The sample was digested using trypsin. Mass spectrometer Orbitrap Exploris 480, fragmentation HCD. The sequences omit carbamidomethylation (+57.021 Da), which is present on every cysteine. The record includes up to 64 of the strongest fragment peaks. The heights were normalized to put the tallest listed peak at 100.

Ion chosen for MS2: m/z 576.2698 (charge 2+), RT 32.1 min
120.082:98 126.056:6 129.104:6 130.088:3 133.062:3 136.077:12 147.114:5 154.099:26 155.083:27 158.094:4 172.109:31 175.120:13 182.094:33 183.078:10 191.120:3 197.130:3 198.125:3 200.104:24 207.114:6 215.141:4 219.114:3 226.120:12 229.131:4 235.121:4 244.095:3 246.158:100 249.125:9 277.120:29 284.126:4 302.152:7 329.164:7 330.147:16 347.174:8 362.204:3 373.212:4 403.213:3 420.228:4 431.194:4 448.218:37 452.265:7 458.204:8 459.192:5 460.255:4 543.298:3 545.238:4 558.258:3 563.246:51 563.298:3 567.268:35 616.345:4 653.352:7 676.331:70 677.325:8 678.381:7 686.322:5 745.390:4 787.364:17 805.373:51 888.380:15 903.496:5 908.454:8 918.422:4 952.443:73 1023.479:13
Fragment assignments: 120.082 imm F, 158.094 y1-NH3, 172.109 a2, 175.120 y1, 182.094 b2-H2O, 183.078 b2-NH3, 191.120 int AF-CO, 200.104 b2, 219.114 int AF, 229.131 y2-NH3, 246.158 y2, 249.125 int FE-CO, 277.120 int FE, 329.164 b3-H2O, 330.147 b3-NH3, 347.174 b3, 431.194 y4-NH3, 448.218 y4, 458.204 b4-H2O, 459.192 b4-NH3, 545.238 y5-H2O, 563.246 y5, 567.268 parent-H2O²⁺, 676.331 y6, 686.322 b6-H2O, 787.364 y7-H2O, 805.373 y7, 888.380 b8-H2O, 952.443 y8, 1023.479 y9
Suggested sequence: QAFELDSDAR
P(correct): 99%
Competing matches: none found
Modified residues: none
Molecular formula: C48H74N14O19
Explained intensity: 78%
Bond coverage: 8 of 9
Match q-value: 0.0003
Neutral mass: 1150.525 Da
Order taken from the database: S7-D8